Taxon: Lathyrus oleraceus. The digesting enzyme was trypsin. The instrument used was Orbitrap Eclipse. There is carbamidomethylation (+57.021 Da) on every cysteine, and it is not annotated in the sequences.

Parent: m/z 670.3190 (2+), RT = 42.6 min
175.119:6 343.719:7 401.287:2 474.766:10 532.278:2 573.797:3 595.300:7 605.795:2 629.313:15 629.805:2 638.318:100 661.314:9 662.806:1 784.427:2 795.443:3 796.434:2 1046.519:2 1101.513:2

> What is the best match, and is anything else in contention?
EM(ox)DFDREIIR 0.99

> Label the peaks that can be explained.
175.119 y(1); 343.719 y(5)(2+); 401.287 y(3); 474.766 y(7)(2+); 532.278 y(8)(2+); 573.797 y(9)-CH4SO(2+); 605.795 y(9)(2+); 638.318 precursor-CH4SO(2+); 661.314 precursor-H2O(2+); 784.427 y(6)-NH3; 1046.519 y(8)-NH3; 1101.513 b(9)-CH4SO

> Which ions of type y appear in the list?
y1, y3, y5, y7, y8 and y9.

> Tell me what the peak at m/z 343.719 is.
Peak at m/z 343.719, assigned y(5)(2+): the last 5 residues (REIIR), charge 2+.

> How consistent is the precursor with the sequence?
Calculated m/z: 670.3192; error: -0.3 ppm.

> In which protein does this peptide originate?
Protein TIC 214 (ycf1, A0A0F6NG81, Pisum sativum), residues 682 to 691 (shared; other genes: 6).